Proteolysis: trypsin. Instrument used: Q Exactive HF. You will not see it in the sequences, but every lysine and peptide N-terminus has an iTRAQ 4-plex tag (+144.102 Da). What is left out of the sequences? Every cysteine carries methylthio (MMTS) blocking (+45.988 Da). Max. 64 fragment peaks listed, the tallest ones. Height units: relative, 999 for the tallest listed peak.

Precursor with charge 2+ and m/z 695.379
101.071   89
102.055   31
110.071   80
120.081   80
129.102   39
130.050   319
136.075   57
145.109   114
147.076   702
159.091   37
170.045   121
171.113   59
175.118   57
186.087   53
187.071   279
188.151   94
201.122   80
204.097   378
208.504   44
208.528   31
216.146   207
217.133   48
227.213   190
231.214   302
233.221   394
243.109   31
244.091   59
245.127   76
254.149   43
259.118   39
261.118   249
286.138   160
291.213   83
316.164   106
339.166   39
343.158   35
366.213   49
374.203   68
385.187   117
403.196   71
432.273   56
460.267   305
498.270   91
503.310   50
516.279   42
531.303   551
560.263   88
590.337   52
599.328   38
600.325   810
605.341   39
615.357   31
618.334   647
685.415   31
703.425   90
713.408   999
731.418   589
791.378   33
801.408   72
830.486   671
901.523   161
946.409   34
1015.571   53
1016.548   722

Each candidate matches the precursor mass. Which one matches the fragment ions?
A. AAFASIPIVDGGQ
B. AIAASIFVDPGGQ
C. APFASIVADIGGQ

C: APFASIVADIGGQ. b and y ion matches: 4 for A, 4 for B and 13 for C.

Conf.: 0.99
Ions assigned: 147.076 -> y1; 204.097 -> y2; 261.118 -> y3; 374.203 -> y4; 560.263 -> y6; 216.146 -> b1; 460.267 -> b3; 531.303 -> b4; 618.334 -> b5; 731.418 -> b6; 830.486 -> b7; 901.523 -> b8; 1016.548 -> b9; 130.050 -> y1-NH3; 186.087 -> y2-H2O; 187.071 -> y2-NH3; 243.109 -> y3-H2O; 244.091 -> y3-NH3; 600.325 -> b5-H2O; 713.408 -> b6-H2O; 188.151 -> a1; 432.273 -> a3; 503.310 -> a4; 590.337 -> a5; 703.425 -> a6; 171.113 -> int(VA); 201.122 -> int(SI); 217.133 -> int(PF-CO); 245.127 -> int(PF); 286.138 -> int(VAD); 316.164 -> int(PFA); 343.158 -> int(DIGG); 403.196 -> int(PFAS); 516.279 -> int(PFASI); 101.071 -> immonium Q; 120.081 -> immonium F; 145.109 -> whole tag